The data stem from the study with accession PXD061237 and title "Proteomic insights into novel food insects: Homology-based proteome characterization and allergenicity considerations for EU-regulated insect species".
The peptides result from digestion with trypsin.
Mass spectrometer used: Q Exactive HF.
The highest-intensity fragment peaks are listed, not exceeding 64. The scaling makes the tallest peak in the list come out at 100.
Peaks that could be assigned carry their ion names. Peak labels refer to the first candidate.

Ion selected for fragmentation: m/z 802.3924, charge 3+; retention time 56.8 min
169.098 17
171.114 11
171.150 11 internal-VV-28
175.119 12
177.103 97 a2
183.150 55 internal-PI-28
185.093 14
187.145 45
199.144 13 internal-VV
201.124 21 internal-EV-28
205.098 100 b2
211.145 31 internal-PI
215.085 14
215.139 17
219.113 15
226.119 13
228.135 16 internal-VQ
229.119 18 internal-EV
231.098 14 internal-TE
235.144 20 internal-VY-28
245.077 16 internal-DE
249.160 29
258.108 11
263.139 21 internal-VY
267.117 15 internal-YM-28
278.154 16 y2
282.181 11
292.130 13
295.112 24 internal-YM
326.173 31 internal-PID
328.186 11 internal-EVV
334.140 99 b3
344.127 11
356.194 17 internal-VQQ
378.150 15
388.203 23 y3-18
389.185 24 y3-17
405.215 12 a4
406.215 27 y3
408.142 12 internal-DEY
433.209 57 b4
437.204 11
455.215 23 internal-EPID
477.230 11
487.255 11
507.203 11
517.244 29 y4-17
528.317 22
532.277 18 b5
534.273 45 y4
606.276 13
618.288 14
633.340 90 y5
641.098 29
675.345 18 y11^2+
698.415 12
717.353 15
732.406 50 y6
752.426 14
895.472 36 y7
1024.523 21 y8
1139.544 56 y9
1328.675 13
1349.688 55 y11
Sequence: GFEVVYMTEPIDEYVVQQMK
Match confidence: 99%
Mass error: +9.3 ppm
Cleavages seen: 13 of 19
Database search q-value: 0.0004
Neutral mass: 2404.155 Da